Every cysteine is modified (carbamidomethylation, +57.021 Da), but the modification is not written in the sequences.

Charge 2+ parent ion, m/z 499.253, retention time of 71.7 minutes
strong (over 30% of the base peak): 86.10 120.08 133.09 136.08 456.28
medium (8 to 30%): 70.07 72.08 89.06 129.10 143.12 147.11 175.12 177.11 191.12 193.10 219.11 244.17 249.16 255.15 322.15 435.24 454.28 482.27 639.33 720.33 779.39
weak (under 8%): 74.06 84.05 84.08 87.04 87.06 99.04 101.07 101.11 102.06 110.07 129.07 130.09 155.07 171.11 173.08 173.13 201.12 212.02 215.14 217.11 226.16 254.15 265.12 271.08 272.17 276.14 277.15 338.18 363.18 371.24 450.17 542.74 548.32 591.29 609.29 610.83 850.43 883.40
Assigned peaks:
mz,ion
70.07,imm(P)
84.08,imm(K-17)
86.10,imm(L/I)
101.11,imm(K)
120.08,imm(F)
129.10,y(1)-18
130.09,y(1)-17
136.08,imm(Y)
147.11,y(1)
191.12,a(2)
219.11,b(2)
226.16,y(2)-18
244.17,y(2)
276.14,b(3)
609.29,y(5)
779.39,y(7)
850.43,y(8)
First choice: FAGIYSDPK
How sure: almost certain, 99%
Mods: none
Elemental formula: C47H68N10O14
Calculated mass: 996.4916 Da
Cleavages seen: 6 of 8
Organism: Saccharomyces cerevisiae
Residues whose order the peaks leave open: Y5-D7

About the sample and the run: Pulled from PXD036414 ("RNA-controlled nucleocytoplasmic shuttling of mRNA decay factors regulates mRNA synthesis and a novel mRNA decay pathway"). Derived from Saccharomyces cerevisiae. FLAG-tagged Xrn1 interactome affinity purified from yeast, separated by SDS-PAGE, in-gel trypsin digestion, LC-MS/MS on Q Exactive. The sample: treatment: anti-FLAG pull-down (bait Xrn1-FLAG); extract: SDS-PAGE in-gel tryptic digest. For digestion, trypsin was used. Spectra from Q Exactive, fragmentation method HCD.